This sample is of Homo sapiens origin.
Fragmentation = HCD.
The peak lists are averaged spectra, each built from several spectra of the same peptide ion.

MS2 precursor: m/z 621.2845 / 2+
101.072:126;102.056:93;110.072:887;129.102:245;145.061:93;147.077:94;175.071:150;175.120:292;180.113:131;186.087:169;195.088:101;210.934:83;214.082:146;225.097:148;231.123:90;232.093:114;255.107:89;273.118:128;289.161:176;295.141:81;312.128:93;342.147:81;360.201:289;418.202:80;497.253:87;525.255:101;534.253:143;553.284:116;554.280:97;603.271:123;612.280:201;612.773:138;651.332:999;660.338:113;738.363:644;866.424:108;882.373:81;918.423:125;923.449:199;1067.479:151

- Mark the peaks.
  175.12 [y(1) +R], 360.20 [y(3) +GQ], 497.25 [y(4) +H], 554.28 [y(5) +G], 651.33 [y(6) +P], 738.36 [y(7) +S], 866.42 [y(8) +Q], 923.45 [y(9) +G], 534.25 [y(11)++ +GS], 175.07 [b(2) +SS], 232.09 [b(3) +G], 882.37 [b(10)], 525.26 [y(11)-H2O++], 214.08 [b(3)-H2O], 147.08 [a(2)], 612.28 [precursor-H2O++], 612.77 [precursor-NH3++], 145.06 [int SG], 186.09 [int GQ], 195.09 [int GH], 255.11 [int SGQ-H2O], 273.12 [int SGQ], 101.07 [Q immonium], 110.07 [H immonium]

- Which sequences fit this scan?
    SSGSGQSPGHGQR - 99%